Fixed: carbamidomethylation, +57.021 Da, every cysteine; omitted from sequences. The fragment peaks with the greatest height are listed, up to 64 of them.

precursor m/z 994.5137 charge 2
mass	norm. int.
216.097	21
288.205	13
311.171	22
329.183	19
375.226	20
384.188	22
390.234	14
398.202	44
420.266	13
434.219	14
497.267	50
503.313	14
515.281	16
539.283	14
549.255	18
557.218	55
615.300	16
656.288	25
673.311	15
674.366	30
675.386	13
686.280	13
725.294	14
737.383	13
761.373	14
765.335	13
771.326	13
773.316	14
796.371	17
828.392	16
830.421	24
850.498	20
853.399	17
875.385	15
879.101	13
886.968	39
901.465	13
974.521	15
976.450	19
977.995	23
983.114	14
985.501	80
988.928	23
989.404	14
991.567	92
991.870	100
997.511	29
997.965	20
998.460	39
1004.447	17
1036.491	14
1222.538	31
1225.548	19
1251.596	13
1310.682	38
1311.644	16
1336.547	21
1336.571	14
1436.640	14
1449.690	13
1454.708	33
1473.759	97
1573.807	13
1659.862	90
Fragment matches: 390.234 -> y3 +DKK | 503.313 -> y4 +I | 850.498 -> y7 +FSL | 1310.682 -> y11 | 1473.759 -> y12 +Y | 737.383 -> y12 2+ | 1659.862 -> y14 +SV | 830.421 -> y14 2+ | 886.968 -> y15 2+ +I | 216.097 -> b2 +NT | 329.183 -> b3 +I | 515.281 -> b5 +SV | 311.171 -> b3-H2O | 398.202 -> b4-H2O | 497.267 -> b5-H2O | 985.501 -> precursor-H2O 2+
Peptide candidates:
1. NTISVYETETFSLIDKK (0.90)
PTMs: none | Formula: C89H142N20O31 | Error: -1.1 ppm | Explained intensity: 37% | Cleavages seen: 7 of 16 | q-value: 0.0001 | Precursor neutral mass: 1987.013 Da

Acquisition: Material from Arabidopsis thaliana was analysed. Recorded for this sample: extract: IgG bead affinity purification, in-gel tryptic digest. The enzyme used for digestion was trypsin. The instrument in this experiment was maXis.